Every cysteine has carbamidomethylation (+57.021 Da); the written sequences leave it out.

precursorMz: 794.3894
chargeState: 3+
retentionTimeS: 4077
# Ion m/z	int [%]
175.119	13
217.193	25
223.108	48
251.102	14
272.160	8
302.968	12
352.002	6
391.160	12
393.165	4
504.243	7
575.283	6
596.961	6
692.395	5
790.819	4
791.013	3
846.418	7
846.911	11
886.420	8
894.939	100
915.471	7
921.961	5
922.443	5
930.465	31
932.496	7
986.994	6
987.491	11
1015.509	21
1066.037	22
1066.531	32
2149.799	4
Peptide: SYTGLAPGYTYQFPEFRVER (0.90)
Molecular formula: C111H157N27O32 | Monoisotopic mass: 2380.1488 Da | Precursor mass error: -1.0 ppm | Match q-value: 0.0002
Annotation:
175.119	y1
223.108	a2
251.102	b2
272.160	int. TGL
391.160	b4-H2O
504.243	b5-H2O
575.283	b6-H2O
846.418	y13++
886.420	y14-NH3++
894.939	y14++
915.471	y7-NH3
921.961	y15-NH3++
930.465	y15++
932.496	y7
986.994	y16++
987.491	y16++ isotope
1015.509	y17++
1066.037	y18++
1066.531	y18++ isotope

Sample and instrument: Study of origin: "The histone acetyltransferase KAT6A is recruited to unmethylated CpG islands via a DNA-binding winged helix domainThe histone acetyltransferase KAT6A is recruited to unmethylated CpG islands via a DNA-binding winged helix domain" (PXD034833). The sample analysed here came from Homo sapiens. Conditions of this sample: strain: HEK293; material: cells; extract: FLAG immunoprecipitation. The peptides come from proteins digested with trypsin. The mass spectrometer used was Q Exactive HF, with HCD as the fragmentation method.